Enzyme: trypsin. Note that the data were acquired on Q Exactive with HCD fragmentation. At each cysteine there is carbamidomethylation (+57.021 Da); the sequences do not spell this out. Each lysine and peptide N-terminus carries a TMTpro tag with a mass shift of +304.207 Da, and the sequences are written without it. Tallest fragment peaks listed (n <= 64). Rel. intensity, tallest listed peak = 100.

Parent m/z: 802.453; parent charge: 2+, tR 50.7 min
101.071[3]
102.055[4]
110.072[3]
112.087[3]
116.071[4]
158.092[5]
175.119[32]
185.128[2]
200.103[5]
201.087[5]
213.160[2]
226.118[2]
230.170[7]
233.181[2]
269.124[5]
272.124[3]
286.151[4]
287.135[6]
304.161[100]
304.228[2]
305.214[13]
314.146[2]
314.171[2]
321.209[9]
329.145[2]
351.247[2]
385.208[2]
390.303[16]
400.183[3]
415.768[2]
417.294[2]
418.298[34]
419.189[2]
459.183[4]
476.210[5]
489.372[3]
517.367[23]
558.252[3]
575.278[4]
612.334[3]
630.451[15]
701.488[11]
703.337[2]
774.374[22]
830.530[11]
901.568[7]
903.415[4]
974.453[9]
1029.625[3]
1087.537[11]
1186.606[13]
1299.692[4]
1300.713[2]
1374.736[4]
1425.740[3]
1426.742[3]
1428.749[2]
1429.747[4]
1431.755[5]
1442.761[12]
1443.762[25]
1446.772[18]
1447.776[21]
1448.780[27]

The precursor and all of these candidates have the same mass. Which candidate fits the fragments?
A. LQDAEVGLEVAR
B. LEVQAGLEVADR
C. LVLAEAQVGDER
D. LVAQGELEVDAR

C, namely LVLAEAQVGDER. The b and y ions that match come to 3 for A, 3 for B, 18 for C and 5 for D.

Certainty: high
Annotation:
101.071: imm. Q
102.055: imm. E
112.087: imm. R-17
158.092: y1-17
175.119: y1
185.128: LA internal
200.103: AQ internal
201.087: AE internal
213.160: VL internal
272.124: AEA internal
286.151: y2-18
287.135: y2-17
304.161: y2
305.214: intact tag
314.171: LAE internal
329.145: EAQ internal
385.208: LAEA internal
390.303: a1
400.183: AEAQ internal
418.298: b1
419.189: y3
459.183: y4-17
476.210: y4
489.372: a2
517.367: b2
558.252: y5-17
575.278: y5
630.451: b3
701.488: b4
703.337: y6
774.374: y7
830.530: b5
901.568: b6
903.415: y8
974.453: y9
1029.625: b7
1087.537: y10
1186.606: y11